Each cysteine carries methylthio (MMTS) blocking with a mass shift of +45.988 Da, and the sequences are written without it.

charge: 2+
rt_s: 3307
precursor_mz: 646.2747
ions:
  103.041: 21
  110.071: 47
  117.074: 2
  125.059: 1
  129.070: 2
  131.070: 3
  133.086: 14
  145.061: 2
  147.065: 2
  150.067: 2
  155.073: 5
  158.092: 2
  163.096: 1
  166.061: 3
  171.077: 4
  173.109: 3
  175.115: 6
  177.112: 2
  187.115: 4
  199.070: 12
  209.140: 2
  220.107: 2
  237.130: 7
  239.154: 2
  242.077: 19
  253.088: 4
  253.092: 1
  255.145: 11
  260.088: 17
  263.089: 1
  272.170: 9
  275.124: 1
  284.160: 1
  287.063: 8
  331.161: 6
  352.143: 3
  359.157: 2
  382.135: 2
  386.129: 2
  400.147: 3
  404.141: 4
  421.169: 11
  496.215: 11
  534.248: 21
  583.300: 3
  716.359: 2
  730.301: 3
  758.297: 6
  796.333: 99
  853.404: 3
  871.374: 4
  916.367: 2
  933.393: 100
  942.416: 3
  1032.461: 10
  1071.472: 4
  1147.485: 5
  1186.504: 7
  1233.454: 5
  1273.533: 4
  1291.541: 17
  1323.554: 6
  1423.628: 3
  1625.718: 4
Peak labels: y2 +PR (272.170), y3 +C (421.169), y4 +L (534.248), y6 +CI (796.333), y7 +H (933.393), y8 +V (1032.461), y9 +D (1147.485), b2 +GS (145.061), b3 +D (260.088), b4 +V (359.157), b5 +H (496.215), b7 +CI (758.297), b8 +L (871.374), y1-NH3 (158.092), y2-NH3 (255.145), y3-NH3 (404.141), y7-NH3 (916.367), b3-H2O (242.077), a4 (331.161), a7 (730.301), parent (1291.541), int CI (263.089), int HC (287.063), int VHC (386.129), int HCI (400.147), imm. H (110.071)
Proposed sequence: GSDVHCILCPR
Estimated probability: 0.99
PTMs: only the fixed ones
Molecular formula: C51H86N16O15S4
Theoretical neutral mass: 1290.5341 Da
Intensity explained: 72%
Observed mass: 1290.535 Da
Order not fixed by the main ion series: G1-S2, C6-I7, P10-R11

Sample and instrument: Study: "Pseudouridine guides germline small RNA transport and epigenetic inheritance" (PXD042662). This sample is of Arabidopsis thaliana origin. The sample was digested using trypsin. Recorded on Orbitrap Exploris 480.